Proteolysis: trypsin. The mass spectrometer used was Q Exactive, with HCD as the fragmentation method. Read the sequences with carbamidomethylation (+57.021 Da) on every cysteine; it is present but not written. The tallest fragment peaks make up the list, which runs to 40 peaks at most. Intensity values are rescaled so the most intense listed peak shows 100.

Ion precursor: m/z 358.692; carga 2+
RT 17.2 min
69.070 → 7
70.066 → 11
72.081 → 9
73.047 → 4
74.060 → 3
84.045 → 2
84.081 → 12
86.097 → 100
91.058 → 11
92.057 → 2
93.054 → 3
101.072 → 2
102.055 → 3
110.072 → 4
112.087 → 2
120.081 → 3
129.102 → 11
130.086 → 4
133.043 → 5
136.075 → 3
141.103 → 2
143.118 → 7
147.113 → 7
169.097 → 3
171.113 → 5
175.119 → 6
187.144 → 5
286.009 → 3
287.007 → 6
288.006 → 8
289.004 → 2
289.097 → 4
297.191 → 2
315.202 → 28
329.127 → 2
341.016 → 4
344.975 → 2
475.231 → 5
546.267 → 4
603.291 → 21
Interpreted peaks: 70.066 -> imm(P); 84.081 -> imm(K-NH3); 86.097 -> imm(L/I); 129.102 -> y1-H2O; 130.086 -> y1-NH3; 133.043 -> imm(C(cam)); 141.103 -> internal PA-CO; 143.118 -> a2; 147.113 -> y1; 169.097 -> internal PA; 171.113 -> b2; 289.097 -> internal GAC; 297.191 -> y3-H2O; 315.202 -> y3; 329.127 -> internal ACP; 475.231 -> y4; 546.267 -> y5; 603.291 -> y6
Best match: IGACPAK - 0.98
Calculated mass: 715.3687 Da | Intensity explained: 72% | Bonds covered: 5 of 6 | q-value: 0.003 | Order not fixed by the main ion series: P5-A6